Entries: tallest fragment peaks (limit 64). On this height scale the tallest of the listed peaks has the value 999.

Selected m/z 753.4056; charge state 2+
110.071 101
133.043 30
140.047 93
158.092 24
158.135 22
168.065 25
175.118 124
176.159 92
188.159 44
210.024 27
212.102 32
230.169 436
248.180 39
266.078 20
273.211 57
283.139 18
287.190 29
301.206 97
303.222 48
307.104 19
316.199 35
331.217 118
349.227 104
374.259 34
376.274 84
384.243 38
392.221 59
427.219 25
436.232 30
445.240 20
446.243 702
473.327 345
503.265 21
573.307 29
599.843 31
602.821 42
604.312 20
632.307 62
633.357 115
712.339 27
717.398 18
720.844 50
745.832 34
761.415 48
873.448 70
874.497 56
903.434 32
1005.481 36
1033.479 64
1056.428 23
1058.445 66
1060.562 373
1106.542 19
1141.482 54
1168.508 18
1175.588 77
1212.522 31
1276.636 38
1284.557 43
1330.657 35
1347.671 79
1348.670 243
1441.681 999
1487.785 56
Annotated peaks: 446.243: b2, 230.169: intact tag, 1060.562: y7, 473.327: y2, 331.217: b1, 633.357: y3, 376.274: y1, 1175.588: y8, 873.448: b6, 1033.479: b7, 632.307: b4, 874.497: y5, 761.415: y4, 303.222: a1, 1005.481: a7, 133.043: C(cam) immonium, 503.265: b3, 604.312: a4
Rank 1: [+229.1629]-TN[+0.9840]GELQC[+57.0215]PK[+229.1629] - 99%
Modifications: a TMT 6/10/11-plex tag on the N-terminus, deamidation on N2, carbamidomethylation on C7 and a TMT 6/10/11-plex tag on K9 | Monoisotopic mass: 1504.7961 Da | Intensity explained: 46% | Bond coverage: 8 of 8 | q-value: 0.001 | Precursor neutral mass: 1504.797 Da

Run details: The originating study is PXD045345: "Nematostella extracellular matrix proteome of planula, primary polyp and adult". The sample under study is from Nematostella vectensis. Recorded for this sample: material: decellularized mesoglea (extracellular matrix). Digestion: trypsin. Source instrument: Q Exactive.